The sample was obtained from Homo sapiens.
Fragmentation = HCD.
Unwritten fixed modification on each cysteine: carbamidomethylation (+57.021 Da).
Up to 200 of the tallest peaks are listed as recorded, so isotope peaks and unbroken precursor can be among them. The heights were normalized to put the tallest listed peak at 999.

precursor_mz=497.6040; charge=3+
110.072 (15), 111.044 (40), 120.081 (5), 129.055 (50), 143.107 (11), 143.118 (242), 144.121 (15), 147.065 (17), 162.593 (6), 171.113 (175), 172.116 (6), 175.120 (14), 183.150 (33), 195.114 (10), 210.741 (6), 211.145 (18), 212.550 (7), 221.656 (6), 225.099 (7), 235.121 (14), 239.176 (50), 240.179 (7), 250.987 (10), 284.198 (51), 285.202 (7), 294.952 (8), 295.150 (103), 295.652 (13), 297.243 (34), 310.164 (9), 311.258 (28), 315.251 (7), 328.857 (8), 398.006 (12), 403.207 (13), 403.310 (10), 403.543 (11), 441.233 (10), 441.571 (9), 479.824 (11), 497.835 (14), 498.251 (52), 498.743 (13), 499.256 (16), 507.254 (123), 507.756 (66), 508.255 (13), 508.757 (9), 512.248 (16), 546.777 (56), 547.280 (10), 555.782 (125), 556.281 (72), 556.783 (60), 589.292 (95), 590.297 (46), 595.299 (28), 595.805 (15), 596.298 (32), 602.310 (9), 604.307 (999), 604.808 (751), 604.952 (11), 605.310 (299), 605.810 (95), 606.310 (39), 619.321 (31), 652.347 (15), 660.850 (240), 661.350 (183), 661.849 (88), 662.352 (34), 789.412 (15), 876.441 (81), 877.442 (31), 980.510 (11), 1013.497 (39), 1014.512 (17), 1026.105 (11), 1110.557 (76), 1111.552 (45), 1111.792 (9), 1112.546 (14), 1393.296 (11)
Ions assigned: y1 +R at 175.120; y4 +PWM at 589.292; y4²⁺ at 295.150; y7 +SSL at 876.441; y8 +H at 1013.497; y8²⁺ at 507.254; y9 +P at 1110.557; y9²⁺ at 555.782; y10²⁺ +P at 604.307; y10³⁺ at 403.207; y11²⁺ +L at 660.850; b2 +GL at 171.113; b3 +L at 284.198; y9-H2O²⁺ at 546.777; y10-H2O²⁺ at 595.299; a2 at 143.118; internal-LP-CO at 183.150; internal-PP at 195.114; internal-LP at 211.145; internal-HS at 225.099; internal-PH at 235.121; internal-PPHSSL at 619.321; Imm-H at 110.072; a2 iso1 at 144.121; b2 iso1 at 172.116; b3 iso1 at 285.202; y4²⁺ iso1 at 295.652; y10³⁺ iso1 at 403.543; y8²⁺ iso1 at 507.756; y8²⁺ iso2 at 508.255; y8²⁺ iso3 at 508.757; y9-H2O²⁺ iso1 at 547.280; y9²⁺ iso1 at 556.281; y9²⁺ iso2 at 556.783; y4 iso1 at 590.297; y10-H2O²⁺ iso1 at 595.805; y10²⁺ iso1 at 604.808; y10²⁺ iso2 at 605.310; y10²⁺ iso3 at 605.810; y11²⁺ iso1 at 661.350; y11²⁺ iso2 at 661.849; y11²⁺ iso3 at 662.352; y7 iso1 at 877.442; y9 iso1 at 1111.552; y9 iso2 at 1112.546
ID: GLLPPHSSLPWMR
Confidence in the match: 0.99
Modifications: none
Precursor mass error: +2.5 ppm
Organism: Homo sapiens
Residues the ladder does not order: G1-L2, S7-L9, P10-M12